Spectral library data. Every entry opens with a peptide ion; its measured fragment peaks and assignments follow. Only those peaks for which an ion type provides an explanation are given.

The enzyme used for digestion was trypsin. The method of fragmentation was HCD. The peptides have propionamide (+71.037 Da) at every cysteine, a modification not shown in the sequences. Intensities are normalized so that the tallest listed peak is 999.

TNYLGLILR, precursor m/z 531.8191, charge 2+
74.061 299 a1
86.097 776 immonium L/I
87.056 63 immonium N
136.076 272 immonium Y
158.091 29 y1-17
171.113 34 internal-LG
175.119 217 y1
188.103 77 a2
198.087 55 b2-18
199.071 91 b2-17
216.098 960 b2
250.118 44 internal-NY-28
271.176 52 y2-17
278.114 28 internal-NY
284.196 43 internal-LGL
288.203 74 y2
334.179 25 internal-YLG
351.166 30 a3
362.132 34 b3-17
379.161 250 b3
391.198 29 internal-NYL
401.288 98 y3
514.370 58 y4
571.391 999 y5
684.476 493 y6
847.538 398 y7
Assignment confidence: 99%